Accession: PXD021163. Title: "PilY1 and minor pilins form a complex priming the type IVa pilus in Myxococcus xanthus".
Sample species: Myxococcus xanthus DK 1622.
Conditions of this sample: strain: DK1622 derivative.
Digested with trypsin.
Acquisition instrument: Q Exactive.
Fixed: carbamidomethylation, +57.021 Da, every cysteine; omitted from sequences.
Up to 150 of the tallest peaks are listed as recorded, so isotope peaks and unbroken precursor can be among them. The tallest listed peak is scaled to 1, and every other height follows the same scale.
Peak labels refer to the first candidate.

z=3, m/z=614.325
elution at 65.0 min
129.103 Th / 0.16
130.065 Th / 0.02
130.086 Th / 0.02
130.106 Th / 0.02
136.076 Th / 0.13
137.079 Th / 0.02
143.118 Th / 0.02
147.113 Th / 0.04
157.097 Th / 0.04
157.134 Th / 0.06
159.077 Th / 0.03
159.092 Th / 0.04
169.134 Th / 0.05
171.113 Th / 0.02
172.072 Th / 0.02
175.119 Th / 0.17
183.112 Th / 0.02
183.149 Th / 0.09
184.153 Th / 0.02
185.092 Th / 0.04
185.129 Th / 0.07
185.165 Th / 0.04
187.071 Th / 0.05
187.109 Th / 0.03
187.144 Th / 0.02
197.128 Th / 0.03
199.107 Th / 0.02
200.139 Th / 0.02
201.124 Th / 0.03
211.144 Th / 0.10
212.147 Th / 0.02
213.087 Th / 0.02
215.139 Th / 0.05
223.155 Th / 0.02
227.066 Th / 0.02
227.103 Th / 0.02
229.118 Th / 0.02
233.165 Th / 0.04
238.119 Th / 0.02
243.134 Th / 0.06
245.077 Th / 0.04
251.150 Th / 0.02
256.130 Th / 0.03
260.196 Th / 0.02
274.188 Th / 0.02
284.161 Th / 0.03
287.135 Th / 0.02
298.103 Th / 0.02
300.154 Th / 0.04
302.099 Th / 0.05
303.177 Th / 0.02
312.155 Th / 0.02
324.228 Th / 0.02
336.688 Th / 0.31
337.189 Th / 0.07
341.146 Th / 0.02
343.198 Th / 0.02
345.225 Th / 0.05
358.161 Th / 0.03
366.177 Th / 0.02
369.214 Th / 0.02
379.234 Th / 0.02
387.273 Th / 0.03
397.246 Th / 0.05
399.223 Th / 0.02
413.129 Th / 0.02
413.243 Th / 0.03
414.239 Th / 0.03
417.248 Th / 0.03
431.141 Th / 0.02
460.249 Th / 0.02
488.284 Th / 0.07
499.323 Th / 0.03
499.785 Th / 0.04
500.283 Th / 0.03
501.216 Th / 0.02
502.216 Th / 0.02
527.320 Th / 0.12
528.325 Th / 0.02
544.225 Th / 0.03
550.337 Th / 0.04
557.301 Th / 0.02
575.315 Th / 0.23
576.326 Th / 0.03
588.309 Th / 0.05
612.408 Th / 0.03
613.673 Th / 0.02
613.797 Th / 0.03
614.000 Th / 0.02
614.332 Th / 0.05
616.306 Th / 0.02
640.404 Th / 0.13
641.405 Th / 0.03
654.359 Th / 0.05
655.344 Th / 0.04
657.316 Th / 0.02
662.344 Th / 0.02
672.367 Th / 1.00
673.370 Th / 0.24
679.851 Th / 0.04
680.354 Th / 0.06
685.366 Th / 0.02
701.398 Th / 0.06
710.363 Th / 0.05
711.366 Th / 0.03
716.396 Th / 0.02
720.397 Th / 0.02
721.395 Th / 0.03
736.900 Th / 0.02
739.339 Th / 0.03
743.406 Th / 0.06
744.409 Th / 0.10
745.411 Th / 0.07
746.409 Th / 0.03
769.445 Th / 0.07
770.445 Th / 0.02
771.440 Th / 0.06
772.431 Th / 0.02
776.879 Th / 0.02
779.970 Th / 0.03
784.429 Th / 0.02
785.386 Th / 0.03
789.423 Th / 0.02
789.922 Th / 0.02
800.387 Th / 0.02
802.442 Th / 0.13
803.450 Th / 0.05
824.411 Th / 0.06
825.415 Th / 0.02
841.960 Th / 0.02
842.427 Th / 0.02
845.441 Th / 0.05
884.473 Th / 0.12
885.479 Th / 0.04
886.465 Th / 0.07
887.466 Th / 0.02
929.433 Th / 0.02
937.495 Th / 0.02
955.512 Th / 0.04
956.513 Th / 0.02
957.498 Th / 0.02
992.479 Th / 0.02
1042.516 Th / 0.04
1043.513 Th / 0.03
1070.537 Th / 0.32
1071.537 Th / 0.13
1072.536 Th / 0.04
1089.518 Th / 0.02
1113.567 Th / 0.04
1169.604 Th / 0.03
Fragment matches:
mz,ion
175.119,y1 +R
417.248,y3 +LE
488.284,y4 +A
575.315,y5 +S
672.367,y6 +P
336.688,y6++
771.440,y7 +V
886.465,y8 +D
957.498,y9 +A
343.198,b3 +KVD
414.239,b4 +A
527.320,b5 +L
640.404,b6 +L
769.445,b7 +E
884.473,b8 +D
955.512,b9 +A
1070.537,b10 +D
1169.604,b11 +V
287.135,y2-NH3
557.301,y5-H2O
654.359,y6-H2O
655.344,y6-NH3
211.144,b2-NH3
199.107,b4-NH3++
937.495,b9-H2O
499.323,a5
612.408,a6
614.332,prec+++
157.097,int(PS-CO)
157.134,int(AL-CO)
159.077,int(SA)
169.134,int(VP-CO)
185.092,int(PS)
185.129,int(AL)
187.071,int(DA)
197.128,int(VP)
215.139,int(LE-CO)
227.066,int(ED-H2O)
238.119,int(PSA-H2O)
243.134,int(LE)
245.077,int(ED)
256.130,int(PSA)
284.161,int(VPS)
300.154,int(DAL)
302.099,int(DAD)
312.155,int(DVP)
358.161,int(LED)
369.214,int(PSAL)
399.223,int(VDAL)
413.243,int(DALL)
431.141,int(EDAD)
212.147,b2-NH3 M+1
337.189,y6++ M+1
528.325,b5 M+1
641.405,b6 M+1
673.370,y6 M+1
770.445,b7 M+1
885.479,b8 M+1
887.466,y8 M+1
956.513,b9 M+1
1071.537,b10 M+1
1072.536,b10 M+2
Ranked matches:
- KVDALLEDADVPSALER, 99%
Modified residues: none | Molecular formula: C79H133N21O29 | Monoisotopic mass: 1839.9578 Da | Explained intensity: 62% | Backbone bonds with an ion: 13 of 16 | Source protein: GNAT family N-acetyltransferase (MXAN_6093, Q1CZE5) | Position in protein: 209-225 | Organism: Myxococcus xanthus | Precursor neutral mass: 1839.953 Da